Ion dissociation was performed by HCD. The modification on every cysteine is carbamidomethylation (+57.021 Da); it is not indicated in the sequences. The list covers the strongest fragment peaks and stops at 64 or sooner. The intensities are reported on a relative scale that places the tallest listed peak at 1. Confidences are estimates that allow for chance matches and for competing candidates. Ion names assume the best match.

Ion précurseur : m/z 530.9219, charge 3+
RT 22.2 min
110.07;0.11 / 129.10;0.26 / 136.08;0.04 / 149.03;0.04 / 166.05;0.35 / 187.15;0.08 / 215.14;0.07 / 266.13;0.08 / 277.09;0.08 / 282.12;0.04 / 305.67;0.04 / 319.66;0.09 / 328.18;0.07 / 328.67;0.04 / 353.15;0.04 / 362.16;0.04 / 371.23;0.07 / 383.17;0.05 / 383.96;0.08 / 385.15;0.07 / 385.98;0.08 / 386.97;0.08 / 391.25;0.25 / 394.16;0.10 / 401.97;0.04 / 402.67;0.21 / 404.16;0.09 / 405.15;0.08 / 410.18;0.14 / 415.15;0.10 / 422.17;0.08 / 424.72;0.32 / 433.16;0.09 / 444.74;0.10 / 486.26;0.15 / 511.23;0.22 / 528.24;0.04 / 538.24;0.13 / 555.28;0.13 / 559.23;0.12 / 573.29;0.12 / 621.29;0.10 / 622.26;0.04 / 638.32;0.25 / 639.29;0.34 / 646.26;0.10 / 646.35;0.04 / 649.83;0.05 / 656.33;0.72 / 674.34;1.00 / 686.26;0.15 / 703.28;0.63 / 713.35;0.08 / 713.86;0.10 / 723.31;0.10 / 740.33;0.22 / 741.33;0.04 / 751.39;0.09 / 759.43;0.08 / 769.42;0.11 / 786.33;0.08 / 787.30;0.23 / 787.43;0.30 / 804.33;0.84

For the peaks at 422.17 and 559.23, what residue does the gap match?
Gap of 137.06 observed, consistent with residue mass 137.06 for histidine (H).

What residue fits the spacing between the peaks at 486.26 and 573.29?
The separation is 87.03, consistent with serine (S) at residue mass 87.03.

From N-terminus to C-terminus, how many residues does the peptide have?
Length: 14 residues.

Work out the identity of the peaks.
110.07 imm. H | 166.05 y1 | 187.15 TI-28 internal | 215.14 TI internal | 266.13 HQ internal | 277.09 y2-17 | 282.12 GSH internal | 328.67 b6-18^2+ | 371.23 b3 | 383.17 TGSH internal | 394.16 y7-17^2+ | 402.67 y7^2+ | 404.16 y3-18 | 405.15 y3-17 | 410.18 GSHQ internal | 422.17 y3 | 433.16 EDST internal | 444.74 b8^2+ | 486.26 b4 | 555.28 b5-18 | 559.23 y4 | 573.29 b5 | 639.29 y6-64 | 646.26 y5 | 656.33 b6-18 | 674.34 b6 | 686.26 y6-17 | 703.28 y6 | 713.35 b13^2+ | 713.86 b13^2+ 13C | 723.31 y13-17^2+ | 740.33 y7-64 | 759.43 a7 | 769.42 b7-18 | 786.33 y7-18 | 787.30 y7-17 | 787.43 b7 | 804.33 y7

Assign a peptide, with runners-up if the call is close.
KLEDSTITGSHQQM[Oxidation] - 99%

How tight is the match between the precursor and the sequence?
m/z calculated: 530.9191. Resulting error: +5.2 ppm.

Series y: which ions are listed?
y1, y3, y4, y5, y6 and y7.

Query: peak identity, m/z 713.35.
The annotation at m/z 713.35 is b13^2+, which stands for the first 13 residues (KLEDSTITGSHQQ), charge 2+.

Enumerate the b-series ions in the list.
b3, b4, b5, b6, b7, b8 and b13.